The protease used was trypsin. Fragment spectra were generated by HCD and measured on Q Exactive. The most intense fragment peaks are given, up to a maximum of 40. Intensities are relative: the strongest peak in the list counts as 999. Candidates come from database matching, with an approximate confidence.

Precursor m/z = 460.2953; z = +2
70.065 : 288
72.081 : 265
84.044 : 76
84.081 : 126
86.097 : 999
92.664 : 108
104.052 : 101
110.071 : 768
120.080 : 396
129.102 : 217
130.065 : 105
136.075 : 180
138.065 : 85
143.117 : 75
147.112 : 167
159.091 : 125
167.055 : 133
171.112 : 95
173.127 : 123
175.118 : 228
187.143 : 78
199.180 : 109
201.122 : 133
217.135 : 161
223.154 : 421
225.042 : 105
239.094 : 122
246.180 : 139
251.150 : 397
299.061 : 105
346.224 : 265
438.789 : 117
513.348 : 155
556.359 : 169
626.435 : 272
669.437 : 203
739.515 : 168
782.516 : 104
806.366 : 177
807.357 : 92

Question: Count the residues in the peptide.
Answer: Length: 8 residues.

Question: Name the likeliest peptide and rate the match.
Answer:
1. HLIPKGVR 99%

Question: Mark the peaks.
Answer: 175.118 [y1], 556.359 [y5], 669.437 [y6], 782.516 [y7], 251.150 [b2], 346.224 [b3-H2O], 223.154 [a2], 70.065 [imm P], 72.081 [imm V], 84.081 [imm K-NH3], 86.097 [imm L/I], 110.071 [imm H]

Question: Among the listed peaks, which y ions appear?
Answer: y1, y5, y6 and y7.